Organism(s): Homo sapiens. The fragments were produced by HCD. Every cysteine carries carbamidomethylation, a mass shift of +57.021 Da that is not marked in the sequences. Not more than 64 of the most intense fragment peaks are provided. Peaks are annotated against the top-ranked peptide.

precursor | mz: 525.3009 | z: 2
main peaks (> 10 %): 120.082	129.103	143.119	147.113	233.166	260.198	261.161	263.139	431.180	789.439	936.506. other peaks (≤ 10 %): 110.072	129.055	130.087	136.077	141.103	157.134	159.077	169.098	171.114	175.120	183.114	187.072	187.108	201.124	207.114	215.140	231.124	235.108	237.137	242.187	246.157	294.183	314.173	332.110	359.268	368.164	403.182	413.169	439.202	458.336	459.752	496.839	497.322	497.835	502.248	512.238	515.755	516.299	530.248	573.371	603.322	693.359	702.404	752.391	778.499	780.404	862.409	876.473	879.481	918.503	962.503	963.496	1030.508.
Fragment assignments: [(147.113, "y1 +K"), (260.198, "y2 +L"), (359.268, "y3 +V"), (458.336, "y4 +V"), (702.404, "y6 +ED"), (789.439, "y7 +S"), (936.506, "y8 +F"), (261.161, "b2 +LF"), (129.103, "y1-H2O"), (130.087, "y1-NH3"), (242.187, "y2-H2O"), (918.503, "y8-H2O"), (459.752, "y8-H2O++"), (233.166, "a2"), (516.299, "p-H2O++"), (207.114, "int FS-CO"), (235.108, "int FS"), (314.173, "int DVV"), (332.110, "int SED"), (431.180, "int SEDV"), (120.082, "immonium F")]
Interpretation: LFSEDVVLK, probability 99%
Elemental formula: C49H80N10O15; Precursor mass error: +6.5 ppm; Intensity explained: 69%; Cleavages seen: 7 of 8; Precursor neutral mass: 1048.587 Da